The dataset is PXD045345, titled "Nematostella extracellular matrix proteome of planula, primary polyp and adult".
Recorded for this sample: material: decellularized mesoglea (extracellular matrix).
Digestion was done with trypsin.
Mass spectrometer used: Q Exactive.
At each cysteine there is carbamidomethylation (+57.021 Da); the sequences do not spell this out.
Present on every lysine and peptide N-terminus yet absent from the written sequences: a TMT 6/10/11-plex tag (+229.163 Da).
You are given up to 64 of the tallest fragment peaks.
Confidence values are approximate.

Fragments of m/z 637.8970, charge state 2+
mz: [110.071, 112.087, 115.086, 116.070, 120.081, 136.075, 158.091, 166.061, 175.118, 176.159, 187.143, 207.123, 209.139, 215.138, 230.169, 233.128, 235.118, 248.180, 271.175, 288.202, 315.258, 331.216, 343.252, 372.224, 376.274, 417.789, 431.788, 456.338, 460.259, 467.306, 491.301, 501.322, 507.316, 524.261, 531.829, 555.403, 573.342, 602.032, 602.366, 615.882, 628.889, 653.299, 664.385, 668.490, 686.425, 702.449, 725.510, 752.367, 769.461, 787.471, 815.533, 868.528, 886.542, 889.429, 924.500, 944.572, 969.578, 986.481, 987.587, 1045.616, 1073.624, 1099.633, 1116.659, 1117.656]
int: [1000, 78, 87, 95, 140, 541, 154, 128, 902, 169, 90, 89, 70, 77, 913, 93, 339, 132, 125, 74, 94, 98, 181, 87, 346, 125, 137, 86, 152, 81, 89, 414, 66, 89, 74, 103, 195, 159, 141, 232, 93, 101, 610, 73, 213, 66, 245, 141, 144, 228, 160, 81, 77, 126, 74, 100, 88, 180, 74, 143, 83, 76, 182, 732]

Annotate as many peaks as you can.
y1 +R at 175.118, y2 +L at 288.202, y6 at 702.449, y7 +L at 815.533, y8 +E at 944.572, b1 +T at 331.216, b2 +E at 460.259, b3 +L at 573.342, b4 +L at 686.425, b5 +T at 787.471, b6 +V at 886.542, b7 +T at 987.587, y1-NH3 at 158.091, y2-NH3 at 271.175, y3-NH3 at 372.224, b5-H2O at 769.461, b6-H2O at 868.528, b7-H2O at 969.578, precursor-H2O++ at 628.889, immonium R-NH3 at 112.087, whole tag at 230.169

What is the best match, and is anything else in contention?
  TELLTVTLR (confidence 99%)

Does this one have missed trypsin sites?
No missed cleavages.

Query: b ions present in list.
b1, b2, b3, b4, b5, b6 and b7.

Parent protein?
PIH1D1/2/3 CS-like domain-containing protein (NEMVEDRAFT_v1g182461, A7RVM5), residues 169 to 177.